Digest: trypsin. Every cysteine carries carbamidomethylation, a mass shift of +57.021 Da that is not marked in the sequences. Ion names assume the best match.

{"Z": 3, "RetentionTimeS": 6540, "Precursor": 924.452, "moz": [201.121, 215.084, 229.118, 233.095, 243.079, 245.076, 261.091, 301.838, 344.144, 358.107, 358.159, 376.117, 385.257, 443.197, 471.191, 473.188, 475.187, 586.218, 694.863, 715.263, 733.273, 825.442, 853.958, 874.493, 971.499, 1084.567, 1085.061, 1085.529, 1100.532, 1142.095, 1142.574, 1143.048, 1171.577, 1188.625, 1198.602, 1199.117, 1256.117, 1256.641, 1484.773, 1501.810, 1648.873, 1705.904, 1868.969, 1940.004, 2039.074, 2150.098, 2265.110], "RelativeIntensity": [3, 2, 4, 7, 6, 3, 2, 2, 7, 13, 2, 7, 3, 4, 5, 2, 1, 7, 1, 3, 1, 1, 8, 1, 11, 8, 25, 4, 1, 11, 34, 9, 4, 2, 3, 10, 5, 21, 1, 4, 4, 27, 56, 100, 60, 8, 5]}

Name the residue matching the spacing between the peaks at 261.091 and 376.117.
The step is 115.026; aspartate (D) has residue mass 115.027 and matches it.

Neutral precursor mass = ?
The neutral mass is 2770.334 Da, from (m/z − 1.00728) × 3.

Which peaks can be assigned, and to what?
internal DL = 229.118; a2 = 233.095; b2-H2O = 243.079; internal DE = 245.076; b2 = 261.091; internal DLD = 344.144; b3-H2O = 358.107; internal LDE = 358.159; b3 = 376.117; y3 = 385.257; b4-H2O = 471.191; internal DLDE = 473.188; internal MDLD = 475.187; b5-H2O = 586.218; y12 2+ = 694.863; b6-H2O = 715.263; b6 = 733.273; y7 = 874.493; y19 2+ = 1084.567; y10-NH3 = 1171.577; y10 = 1188.625; y21 2+ = 1198.602; y22 2+ = 1256.117; y13-NH3 = 1484.773; y13 = 1501.810; y14 = 1648.873; y15 = 1705.904; y16 = 1868.969; y17 = 1940.004; y18 = 2039.074; y19-H2O = 2150.098; y20-H2O = 2265.110

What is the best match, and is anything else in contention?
{"EMDLDEVAYGFLTVANETMTRPIR": "99%"}